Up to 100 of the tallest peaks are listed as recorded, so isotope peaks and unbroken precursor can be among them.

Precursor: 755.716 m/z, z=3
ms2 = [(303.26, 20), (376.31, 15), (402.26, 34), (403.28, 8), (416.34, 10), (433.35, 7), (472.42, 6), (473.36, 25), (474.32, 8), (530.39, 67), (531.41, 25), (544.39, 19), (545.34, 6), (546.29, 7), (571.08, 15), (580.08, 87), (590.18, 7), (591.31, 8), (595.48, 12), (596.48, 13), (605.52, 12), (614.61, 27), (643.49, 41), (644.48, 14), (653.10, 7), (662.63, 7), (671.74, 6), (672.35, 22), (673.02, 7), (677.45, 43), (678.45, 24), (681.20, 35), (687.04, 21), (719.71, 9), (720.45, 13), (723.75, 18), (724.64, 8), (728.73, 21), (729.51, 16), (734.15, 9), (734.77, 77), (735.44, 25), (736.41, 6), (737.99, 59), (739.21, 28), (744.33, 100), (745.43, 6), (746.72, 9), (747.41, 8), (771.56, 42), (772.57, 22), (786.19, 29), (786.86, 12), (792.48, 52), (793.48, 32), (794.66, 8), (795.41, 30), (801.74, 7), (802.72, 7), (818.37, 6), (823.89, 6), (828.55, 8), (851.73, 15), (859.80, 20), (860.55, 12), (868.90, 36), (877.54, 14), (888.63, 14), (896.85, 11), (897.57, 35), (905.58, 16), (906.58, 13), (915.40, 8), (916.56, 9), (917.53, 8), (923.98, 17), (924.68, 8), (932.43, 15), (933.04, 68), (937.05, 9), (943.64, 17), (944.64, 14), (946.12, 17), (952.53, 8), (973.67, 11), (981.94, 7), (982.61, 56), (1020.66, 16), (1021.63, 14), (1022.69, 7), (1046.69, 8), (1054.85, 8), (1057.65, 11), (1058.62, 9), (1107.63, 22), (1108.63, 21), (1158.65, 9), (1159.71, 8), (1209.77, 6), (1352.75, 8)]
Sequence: [TMT6plex]-SVQVQGDNTSDLDFGAVQR
Confidence in the match: confident
Modified residues: a TMT 6/10/11-plex tag on the N-terminus; Calculated mass: 2264.1236 Da; Protein match: Phosphoribosylformylglycinamidine synthase (PFAS, O15067); Residues: 468-486; Precursor neutral mass: 2264.126 Da; Cleavage: one end was not made by the enzyme
Assignments: [(303.26, "y(2)"), (402.26, "y(3)"), (403.28, "y(3) iso1"), (416.34, "b(2)"), (473.36, "y(4)"), (474.32, "y(4) iso1"), (530.39, "y(5)"), (531.41, "y(5) iso1"), (544.39, "b(3)"), (571.08, "b(9)-H2O^2"), (580.08, "b(9)^2"), (614.61, "b(10)-H2O^2"), (643.49, "b(4)"), (644.48, "b(4) iso1"), (677.45, "y(6)"), (678.45, "y(6) iso1"), (681.20, "b(11)^2"), (719.71, "y(13)^2"), (771.56, "b(5)"), (772.57, "b(5) iso1"), (786.19, "b(13)-H2O^2"), (792.48, "y(7)"), (793.48, "y(7) iso1"), (828.55, "b(6)"), (868.90, "b(14)^2"), (905.58, "y(8)"), (932.43, "b(16)^2"), (943.64, "b(7)"), (1020.66, "y(9)"), (1057.65, "b(8)"), (1058.62, "b(8) iso1"), (1107.63, "y(10)"), (1158.65, "b(9)"), (1159.71, "b(9) iso1")]

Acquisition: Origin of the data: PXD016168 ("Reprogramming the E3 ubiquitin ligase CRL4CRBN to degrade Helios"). The sample was prepared from Homo sapiens. Digest: trypsin. Mass spectrometer Orbitrap Fusion Lumos, fragmentation CID. Fragment m/z values are accurate only to about 0.5.